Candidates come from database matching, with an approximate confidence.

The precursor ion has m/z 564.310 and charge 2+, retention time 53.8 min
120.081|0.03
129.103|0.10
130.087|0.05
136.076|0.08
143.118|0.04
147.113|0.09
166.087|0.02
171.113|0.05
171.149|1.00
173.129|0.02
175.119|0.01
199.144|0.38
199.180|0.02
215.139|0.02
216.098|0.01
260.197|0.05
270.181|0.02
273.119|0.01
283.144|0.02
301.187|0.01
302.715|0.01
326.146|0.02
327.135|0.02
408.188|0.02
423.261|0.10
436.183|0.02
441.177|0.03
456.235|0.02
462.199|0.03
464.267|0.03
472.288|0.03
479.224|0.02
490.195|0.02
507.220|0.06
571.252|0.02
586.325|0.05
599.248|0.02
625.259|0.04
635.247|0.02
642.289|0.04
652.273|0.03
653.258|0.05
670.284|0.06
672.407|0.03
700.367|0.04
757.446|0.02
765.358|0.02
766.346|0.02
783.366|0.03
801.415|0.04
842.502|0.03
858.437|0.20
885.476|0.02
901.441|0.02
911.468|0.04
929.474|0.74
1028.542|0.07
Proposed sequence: VVAGTNYYIK
ID confidence: confident, 99%
Next best: -
Modifications: none
Molecular formula: C53H82N12O15
Explained intensity: 79%
Cleavages seen: 9 of 9
Taxon: Homo sapiens
Ion assignments: 147.113 [y1 +K]; 260.197 [y2 +I]; 423.261 [y3 +Y]; 586.325 [y4 +Y]; 700.367 [y5 +N]; 801.415 [y6 +T]; 858.437 [y7 +G]; 929.474 [y8 +A]; 1028.542 [y9 +V]; 199.144 [b2 +VV]; 270.181 [b3 +A]; 129.103 [y1-H2O]; 130.087 [y1-NH3]; 911.468 [y8-H2O]; 456.235 [y8-H2O(2+)]; 171.149 [a2]; 143.118 [int VA-CO]; 171.113 [int VA]; 216.098 [int TN]; 273.119 [int GTN]; 327.135 [int YY]; 436.183 [int GTNY]; 441.177 [int NYY]; 136.076 [Y immonium]

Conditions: The sample material stems from Homo sapiens. Sample details: material: saliva; clinical group: healthy; fraction: 1. The spectra were recorded with HCD fragmentation.